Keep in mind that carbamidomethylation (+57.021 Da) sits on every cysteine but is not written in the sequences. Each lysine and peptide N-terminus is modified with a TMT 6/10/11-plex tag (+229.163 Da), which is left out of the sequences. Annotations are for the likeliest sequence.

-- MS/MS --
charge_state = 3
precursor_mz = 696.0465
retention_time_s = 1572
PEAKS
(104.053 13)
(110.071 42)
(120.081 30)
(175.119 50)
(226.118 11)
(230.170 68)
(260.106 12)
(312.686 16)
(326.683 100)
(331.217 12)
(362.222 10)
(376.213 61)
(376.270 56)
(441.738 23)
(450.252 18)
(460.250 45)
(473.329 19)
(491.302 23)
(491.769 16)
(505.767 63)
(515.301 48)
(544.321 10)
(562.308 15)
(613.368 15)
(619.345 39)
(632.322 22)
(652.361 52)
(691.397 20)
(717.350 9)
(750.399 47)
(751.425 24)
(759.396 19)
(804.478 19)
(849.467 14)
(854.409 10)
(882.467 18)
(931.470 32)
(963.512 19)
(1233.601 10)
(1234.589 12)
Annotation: y1 at 376.270, y2 at 491.302, y4 at 750.399, y5 at 849.467, y6 at 963.512, b3 at 515.301, b4 at 652.361, b4²⁺ at 326.683, b5 at 751.425, b5²⁺ at 376.213, b6 at 882.467, b6²⁺ at 441.738, b7²⁺ at 505.767, b8²⁺ at 562.308, internal MQ at 260.106, immonium M at 104.053, immonium H at 110.071, cleaved tag at 230.170
Candidate: GLDHVMQLNVMQDK, confident
Modifications: only the fixed ones | Chemical formula: C84[13C]8H154N22[15N]2O26S2 | Monoisotopic mass: 2085.1117 Da | Mass error: +2.9 ppm | Share of listed intensity explained: 61% | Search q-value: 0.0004 | Taxon: Gallus gallus | Stretches of unproven order: G1-D3, M11-Q12

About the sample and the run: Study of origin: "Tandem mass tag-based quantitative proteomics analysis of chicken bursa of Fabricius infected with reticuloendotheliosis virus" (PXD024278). This one is from Gallus gallus. Enzyme used for proteolysis: trypsin. MS2 spectra: HCD, acquired on Q Exactive Plus.